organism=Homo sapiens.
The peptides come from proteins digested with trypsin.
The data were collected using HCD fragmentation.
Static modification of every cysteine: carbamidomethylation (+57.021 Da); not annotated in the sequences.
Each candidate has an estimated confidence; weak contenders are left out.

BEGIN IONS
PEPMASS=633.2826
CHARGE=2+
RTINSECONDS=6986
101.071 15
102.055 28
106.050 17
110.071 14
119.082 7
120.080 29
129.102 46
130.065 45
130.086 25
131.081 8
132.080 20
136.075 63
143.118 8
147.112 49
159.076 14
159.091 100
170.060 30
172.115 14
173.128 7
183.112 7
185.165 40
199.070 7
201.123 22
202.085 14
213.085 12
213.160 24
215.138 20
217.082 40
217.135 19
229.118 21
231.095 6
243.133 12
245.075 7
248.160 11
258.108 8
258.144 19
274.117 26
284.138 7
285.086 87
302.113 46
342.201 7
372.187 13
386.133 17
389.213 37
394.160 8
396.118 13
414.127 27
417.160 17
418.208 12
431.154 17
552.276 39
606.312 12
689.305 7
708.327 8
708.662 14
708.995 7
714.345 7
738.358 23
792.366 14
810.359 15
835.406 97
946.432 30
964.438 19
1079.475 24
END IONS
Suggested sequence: WDEPWYNQK, secure, 99%
Mods: none | Monoisotopic mass: 1264.5513 Da | Error: -0.5 ppm | Intensity explained: 52% | Protein match: Phospholipid-transporting ATPase IF (ATP11B, Q9Y2G3) | Position in protein: 317-325 | Precursor neutral mass: 1264.551 Da | Order taken from the database: N7-Q8
Marked peaks: 147.112 (y1 +K); 389.213 (y3 +NQ); 552.276 (y4 +Y); 738.358 (y5 +W); 835.406 (y6 +P); 418.208 (y6++); 1079.475 (y8 +DE); 302.113 (b2 +WD); 431.154 (b3 +E); 129.102 (y1-H2O); 130.086 (y1-NH3); 258.144 (y2-NH3); 372.187 (y3-NH3); 946.432 (y7-H2O); 274.117 (a2); 217.082 (internal-DE-CO); 245.075 (internal-DE); 284.138 (internal-PW); 689.305 (internal-PWYNQ); 101.071 (Imm-Q); 102.055 (Imm-E); 136.075 (Imm-Y); 159.091 (Imm-W)